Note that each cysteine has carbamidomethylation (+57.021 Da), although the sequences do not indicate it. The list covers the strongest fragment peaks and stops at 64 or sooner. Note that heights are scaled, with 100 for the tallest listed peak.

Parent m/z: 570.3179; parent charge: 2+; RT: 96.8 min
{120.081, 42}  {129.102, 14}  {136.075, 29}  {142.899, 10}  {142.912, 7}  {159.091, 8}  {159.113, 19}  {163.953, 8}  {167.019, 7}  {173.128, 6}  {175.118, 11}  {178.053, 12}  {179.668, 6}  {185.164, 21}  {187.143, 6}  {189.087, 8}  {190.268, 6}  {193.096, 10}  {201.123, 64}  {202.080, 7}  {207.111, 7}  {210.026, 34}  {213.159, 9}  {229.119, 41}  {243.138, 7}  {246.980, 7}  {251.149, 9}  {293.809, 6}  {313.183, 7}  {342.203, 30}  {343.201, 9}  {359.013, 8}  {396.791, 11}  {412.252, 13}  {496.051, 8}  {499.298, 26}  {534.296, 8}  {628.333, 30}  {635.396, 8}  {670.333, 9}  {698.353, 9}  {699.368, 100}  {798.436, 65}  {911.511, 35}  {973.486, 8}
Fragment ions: {"y3": 313.183, "y4": 412.252, "y6": 628.333, "y7": 699.368, "y8": 798.436, "y9": 911.511, "b2": 229.119, "b3": 342.203, "a2": 201.123, "internal-LV-CO": 185.164, "internal-LV": 213.159}
Shortlist:
1) DILVATDVAGR[+10.0083] | 0.99
PTMs: a heavy SILAC label on R11
Molecular formula: C42[13C]6H84N10[15N]4O17
Theoretical neutral mass: 1138.6222 Da
Error: -0.8 ppm
Matched intensity: 52%
Cleavages seen: 6 of 10
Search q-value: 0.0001
Protein: Probable ATP-dependent RNA helicase DDX23 (DDX23, Q9BUQ8)
Location: 716-726
Observed mass: 1138.621 Da

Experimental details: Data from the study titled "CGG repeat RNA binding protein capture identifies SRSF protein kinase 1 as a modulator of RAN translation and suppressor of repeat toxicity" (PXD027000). The biological material was derived from Homo sapiens. Conditions of this sample: strain: HEK293T; material: cells; extract: FLAG pull-down of PP7-tagged RNA. Enzyme used for proteolysis: trypsin. The mass spectrometer used was Orbitrap Fusion, with HCD as the fragmentation method.